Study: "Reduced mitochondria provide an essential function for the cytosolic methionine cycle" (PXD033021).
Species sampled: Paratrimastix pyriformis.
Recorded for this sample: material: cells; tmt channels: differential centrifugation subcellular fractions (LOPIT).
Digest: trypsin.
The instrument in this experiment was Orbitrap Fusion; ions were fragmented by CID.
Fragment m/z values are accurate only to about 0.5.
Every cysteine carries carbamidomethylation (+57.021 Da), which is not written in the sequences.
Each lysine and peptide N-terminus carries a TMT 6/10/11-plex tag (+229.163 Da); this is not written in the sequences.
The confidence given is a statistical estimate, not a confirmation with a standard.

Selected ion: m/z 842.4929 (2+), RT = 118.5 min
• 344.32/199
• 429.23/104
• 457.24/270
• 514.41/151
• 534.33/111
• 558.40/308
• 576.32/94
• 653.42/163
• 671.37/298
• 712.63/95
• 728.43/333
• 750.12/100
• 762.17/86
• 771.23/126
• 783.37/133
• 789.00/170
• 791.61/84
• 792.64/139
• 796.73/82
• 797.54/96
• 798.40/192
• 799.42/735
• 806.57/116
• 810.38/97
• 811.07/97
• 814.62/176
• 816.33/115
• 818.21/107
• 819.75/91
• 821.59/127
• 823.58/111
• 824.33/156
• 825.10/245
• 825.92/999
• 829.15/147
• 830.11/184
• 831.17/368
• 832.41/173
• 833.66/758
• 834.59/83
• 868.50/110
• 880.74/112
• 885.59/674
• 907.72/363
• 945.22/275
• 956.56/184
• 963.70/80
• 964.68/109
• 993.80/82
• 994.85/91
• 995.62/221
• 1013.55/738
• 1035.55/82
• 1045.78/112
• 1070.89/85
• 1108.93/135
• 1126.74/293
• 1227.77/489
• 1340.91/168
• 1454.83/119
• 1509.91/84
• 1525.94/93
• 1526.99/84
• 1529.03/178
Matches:
- NLTLGAPVIQCLR (confidence 99%)
Formula: C71[13C]4H131N20[15N]O20S
Intensity explained: 47%
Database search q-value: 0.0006
Protein match: Ribulose-phosphate 3-epimerase (PAPYR_4187, A0ABQ8UKQ2)
Location: 47-59
Neutral mass: 1682.971 Da
Cleavage: one end was not made by the enzyme
Ions assigned: 576.32 [y4], 885.59 [y7], 956.56 [y8], 1013.55 [y9], 1126.74 [y10], 1227.77 [y11], 1340.91 [y12], 344.32 [b1], 457.24 [b2], 558.40 [b3], 728.43 [b5], 799.42 [b6], 995.62 [b8], 1509.91 [b12], 653.42 [b4-H2O], 429.23 [a2], 671.37 [b4 or y5-H2O], 868.50 [y7-NH3 or a7], 833.66 [precursor-H2O++]